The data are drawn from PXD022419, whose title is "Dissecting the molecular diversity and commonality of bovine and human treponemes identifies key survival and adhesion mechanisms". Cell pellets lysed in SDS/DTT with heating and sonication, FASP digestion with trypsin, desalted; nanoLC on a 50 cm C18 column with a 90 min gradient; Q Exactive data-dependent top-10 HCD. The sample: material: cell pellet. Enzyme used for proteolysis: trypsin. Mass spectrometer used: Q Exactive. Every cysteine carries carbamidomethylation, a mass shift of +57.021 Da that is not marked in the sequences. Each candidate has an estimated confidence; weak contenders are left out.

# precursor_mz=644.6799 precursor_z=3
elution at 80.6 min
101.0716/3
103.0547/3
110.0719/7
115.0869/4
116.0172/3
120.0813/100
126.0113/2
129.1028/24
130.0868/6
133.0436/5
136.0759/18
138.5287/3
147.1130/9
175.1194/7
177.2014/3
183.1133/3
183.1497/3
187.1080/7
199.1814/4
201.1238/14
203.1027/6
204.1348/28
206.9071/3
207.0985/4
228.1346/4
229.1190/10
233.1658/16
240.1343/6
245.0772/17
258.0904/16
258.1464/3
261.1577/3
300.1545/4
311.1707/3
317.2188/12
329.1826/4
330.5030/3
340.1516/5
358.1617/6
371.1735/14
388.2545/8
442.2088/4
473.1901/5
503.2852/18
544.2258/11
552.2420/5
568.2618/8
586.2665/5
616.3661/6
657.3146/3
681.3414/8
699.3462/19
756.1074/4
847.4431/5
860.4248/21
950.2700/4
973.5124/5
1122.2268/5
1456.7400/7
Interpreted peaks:
ion	m/z
y1 +K	147.1130
y2 +G	204.1348
y3 +I	317.2188
y4 +A	388.2545
y5 +D	503.2852
y6 +L	616.3661
y8 +DE	860.4248
y9 +I	973.5124
b2 +EK	258.1464
b3 +A	329.1826
b5 +PC	586.2665
b6 +I	699.3462
y1-H2O	129.1028
y1-NH3	130.0868
y2-NH3	187.1080
b2-H2O	240.1343
b3-H2O	311.1707
b5-H2O	568.2618
b6-H2O	681.3414
int. ID-CO	201.1238
int. ID	229.1190
int. IF-CO	233.1658
int. DE	245.0772
int. PC	258.0904
int. IF	261.1577
int. LDA	300.1545
int. IDE-H2O	340.1516
int. IDE	358.1617
int. PCI	371.1735
int. APCI	442.2088
int. DELD	473.1901
immonium F	120.0813
immonium C(cam)	133.0436
Match: EKAPCIIFIDELDAIGK
Certainty: moderate, 70%
Other contenders: EKAPCIIFIDEIDAIGK, very low, 25%
Leucine and isoleucine cannot be told apart here.
Measured neutral mass: 1931.018 Da